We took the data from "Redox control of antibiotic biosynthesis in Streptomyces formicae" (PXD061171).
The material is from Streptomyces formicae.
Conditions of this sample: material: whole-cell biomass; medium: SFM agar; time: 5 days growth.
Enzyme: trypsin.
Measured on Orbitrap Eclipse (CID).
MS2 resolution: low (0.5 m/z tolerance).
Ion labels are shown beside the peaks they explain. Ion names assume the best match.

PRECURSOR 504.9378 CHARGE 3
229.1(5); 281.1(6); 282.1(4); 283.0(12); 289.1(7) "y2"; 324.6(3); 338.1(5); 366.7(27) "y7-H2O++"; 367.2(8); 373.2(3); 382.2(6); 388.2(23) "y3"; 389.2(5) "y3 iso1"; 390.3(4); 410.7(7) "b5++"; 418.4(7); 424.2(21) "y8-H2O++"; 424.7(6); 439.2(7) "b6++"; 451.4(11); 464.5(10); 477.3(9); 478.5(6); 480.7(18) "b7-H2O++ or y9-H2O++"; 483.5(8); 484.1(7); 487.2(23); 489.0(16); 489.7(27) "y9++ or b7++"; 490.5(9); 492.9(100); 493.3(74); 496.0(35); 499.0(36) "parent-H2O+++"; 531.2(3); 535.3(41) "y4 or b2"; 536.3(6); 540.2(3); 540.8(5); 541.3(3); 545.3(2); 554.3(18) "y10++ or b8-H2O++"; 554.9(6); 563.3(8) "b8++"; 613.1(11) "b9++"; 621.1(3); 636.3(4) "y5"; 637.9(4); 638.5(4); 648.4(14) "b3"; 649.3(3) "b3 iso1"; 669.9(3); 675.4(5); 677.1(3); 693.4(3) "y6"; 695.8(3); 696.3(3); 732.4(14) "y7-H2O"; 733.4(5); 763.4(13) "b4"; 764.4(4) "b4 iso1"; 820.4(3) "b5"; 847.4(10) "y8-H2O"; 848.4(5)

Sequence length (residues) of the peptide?
Its length is 11 residues.

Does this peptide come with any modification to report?
Modified: yes (a TMTpro tag on the N-terminus).

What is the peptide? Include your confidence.
(tmtpro)-TELDGGTFVNR
Conf.: 99%

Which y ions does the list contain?
y2, y3, y5 and y6.